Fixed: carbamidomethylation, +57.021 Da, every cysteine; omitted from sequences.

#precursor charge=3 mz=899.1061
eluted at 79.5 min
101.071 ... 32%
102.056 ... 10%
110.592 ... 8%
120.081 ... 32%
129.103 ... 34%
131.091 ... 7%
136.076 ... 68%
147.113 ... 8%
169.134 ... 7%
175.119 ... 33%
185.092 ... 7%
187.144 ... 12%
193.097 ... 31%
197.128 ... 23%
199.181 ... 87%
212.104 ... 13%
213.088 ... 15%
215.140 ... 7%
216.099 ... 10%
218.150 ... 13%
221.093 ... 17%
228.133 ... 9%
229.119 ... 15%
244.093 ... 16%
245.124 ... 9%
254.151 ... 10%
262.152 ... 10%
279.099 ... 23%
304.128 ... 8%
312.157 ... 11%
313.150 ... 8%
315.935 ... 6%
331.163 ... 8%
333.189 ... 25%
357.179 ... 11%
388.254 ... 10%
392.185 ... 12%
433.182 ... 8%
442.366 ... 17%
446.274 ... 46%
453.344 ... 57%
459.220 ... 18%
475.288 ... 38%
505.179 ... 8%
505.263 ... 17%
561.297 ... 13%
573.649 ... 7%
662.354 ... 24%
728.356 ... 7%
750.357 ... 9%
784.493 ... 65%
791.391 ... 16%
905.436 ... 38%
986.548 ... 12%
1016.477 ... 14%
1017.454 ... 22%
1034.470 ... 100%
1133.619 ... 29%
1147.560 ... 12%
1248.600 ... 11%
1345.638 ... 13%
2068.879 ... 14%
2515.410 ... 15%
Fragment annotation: y1 = 175.119, y2 = 262.152, y3 = 333.189, y4 = 446.274, y5 = 561.297, y6 = 662.354, y7 = 791.391, y8 = 905.436, y9 = 1034.470, y10 = 1147.560, y11 = 1248.600, b4 = 505.263, y2-NH3 = 245.124, y9-H2O = 1016.477, y9-NH3 = 1017.454, y12-NH3 = 1345.638, a2 = 199.181, TI-CO internal = 187.144, TI-H2O internal = 197.128, TI internal = 215.140, NT internal = 216.099, LN internal = 228.133, DL internal = 229.119, QD internal = 244.093, YD internal = 279.099, DLQ internal = 357.179, IYD internal = 392.185, Q immonium = 101.071, E immonium = 102.056, Y immonium = 136.076
Putative peptide: LIYDLQDETELNTIENETDIASR
Estimated probability: 99%
Modifications: none | Elemental formula: C114H183N29O46 | Calculated mass: 2694.2872 Da | Precursor error: +3.4 ppm | Explained intensity: 57% | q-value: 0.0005 | Source protein: PPM-type phosphatase domain-containing protein (HMPREF9195_01936, A0AA87TEH6) | Location: 297-319 | Residues the ladder does not order: L1-D4, L5-N12

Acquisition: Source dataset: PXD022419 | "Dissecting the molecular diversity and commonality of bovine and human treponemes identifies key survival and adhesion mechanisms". The protease here was trypsin. Data acquired on Q Exactive.